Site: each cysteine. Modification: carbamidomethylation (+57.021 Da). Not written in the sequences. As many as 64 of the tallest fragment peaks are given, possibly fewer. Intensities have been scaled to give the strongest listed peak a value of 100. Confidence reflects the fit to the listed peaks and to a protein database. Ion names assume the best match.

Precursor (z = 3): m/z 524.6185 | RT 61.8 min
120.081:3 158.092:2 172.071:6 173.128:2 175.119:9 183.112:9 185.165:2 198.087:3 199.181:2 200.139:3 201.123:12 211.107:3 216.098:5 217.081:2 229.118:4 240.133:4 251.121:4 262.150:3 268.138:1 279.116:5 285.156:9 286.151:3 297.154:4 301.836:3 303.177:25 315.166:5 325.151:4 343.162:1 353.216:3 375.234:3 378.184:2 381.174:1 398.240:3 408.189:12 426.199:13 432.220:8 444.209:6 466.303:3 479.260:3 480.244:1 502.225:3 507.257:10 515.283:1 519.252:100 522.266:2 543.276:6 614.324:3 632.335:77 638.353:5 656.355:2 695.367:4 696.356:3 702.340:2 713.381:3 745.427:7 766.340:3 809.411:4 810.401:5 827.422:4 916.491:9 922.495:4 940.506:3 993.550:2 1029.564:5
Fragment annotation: y1 +R 175.12, y2 +Q 303.18, y3 +E 432.22, y4 +S 519.25, y5 +I 632.34, y6 +I 745.43, y8 +GN 916.49, y9 +L 1029.56, y9^2 515.28, b2 +EV 229.12, b3 +N 343.16, b4 +T 444.21, b5 +V 543.28, b6 +L 656.36, b7 +G 713.38, b8 +N 827.42, b9 +I 940.51, y1-NH3 158.09, y2-NH3 286.15, y4-NH3 502.23, y4-H2O^2 251.12, y5-H2O 614.32, b2-H2O 211.11, b3-H2O 325.15, b4-H2O 426.20, b6-H2O 638.35, b7-H2O 695.37, b7-NH3 696.36, b8-H2O 809.41, b8-NH3 810.40, b9-H2O 922.50, a2 201.12, a3 315.17, int GN 172.07, int NT-H2O 198.09, int NT 216.10, int SE 217.08, int LGN 285.16, int LGNI 398.24
What it could be: {"EVNTVLGNIISEQR": "very high"}
Modified residues: none
Elemental formula: C66H114N20O24
Mass error: +1.4 ppm
Intensity explained: 81%
From protein: NADPH--cytochrome P450 reductase (cprA, A0A8S9A135)
Location: 653-666
Measured neutral mass: 1570.834 Da
Order not fixed by the main ion series: E1-V2

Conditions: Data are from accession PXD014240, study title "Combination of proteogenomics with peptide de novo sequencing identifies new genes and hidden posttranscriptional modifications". This one is from Sordaria macrospora. Sample conditions: strain: R19027 (wild type); genotype: wild type; genome: PRJNA391581; material: mycelium; time: 7 days; medium: BMM liquid medium; method: trypsin digestion, pH 8. Cleavage enzyme: trypsin.